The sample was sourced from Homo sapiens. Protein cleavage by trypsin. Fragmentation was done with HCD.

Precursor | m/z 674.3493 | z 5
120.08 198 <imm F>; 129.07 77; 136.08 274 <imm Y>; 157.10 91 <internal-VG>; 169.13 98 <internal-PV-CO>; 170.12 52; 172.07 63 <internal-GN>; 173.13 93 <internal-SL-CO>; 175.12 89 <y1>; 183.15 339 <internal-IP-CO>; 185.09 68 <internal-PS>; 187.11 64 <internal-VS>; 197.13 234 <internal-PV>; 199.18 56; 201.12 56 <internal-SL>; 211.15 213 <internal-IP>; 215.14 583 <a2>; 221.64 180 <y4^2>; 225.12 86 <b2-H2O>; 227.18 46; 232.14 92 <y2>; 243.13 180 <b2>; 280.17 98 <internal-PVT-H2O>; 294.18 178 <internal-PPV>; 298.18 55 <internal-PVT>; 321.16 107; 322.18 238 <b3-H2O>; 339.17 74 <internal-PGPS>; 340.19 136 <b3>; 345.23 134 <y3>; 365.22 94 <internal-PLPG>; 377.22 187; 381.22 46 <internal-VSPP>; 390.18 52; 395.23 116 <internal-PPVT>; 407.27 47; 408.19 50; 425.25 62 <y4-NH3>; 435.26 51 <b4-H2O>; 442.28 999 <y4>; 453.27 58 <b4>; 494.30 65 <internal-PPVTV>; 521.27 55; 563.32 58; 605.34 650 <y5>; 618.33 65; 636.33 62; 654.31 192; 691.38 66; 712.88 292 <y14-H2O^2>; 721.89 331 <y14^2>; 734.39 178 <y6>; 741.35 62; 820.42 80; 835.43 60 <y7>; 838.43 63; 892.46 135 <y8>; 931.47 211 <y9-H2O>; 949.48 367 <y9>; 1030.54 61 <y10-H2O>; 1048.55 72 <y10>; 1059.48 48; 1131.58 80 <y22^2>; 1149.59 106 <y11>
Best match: EIPLPGPSSLDSFGNLDVSPPVTVGGTEYPLGR
How sure: confident
Formula: C151H235N37O50; Calculated mass: 3366.6984 Da; Error: +3.5 ppm; Bonds covered: 16 of 32; Protein match: Protein-arginine deiminase type-1 (PADI1, Q9ULC6); Residues: 397-429; Precursor neutral mass: 3366.710 Da; Residues whose order the peaks leave open: E1-I2, P5-D11, S12-S19, P20-V22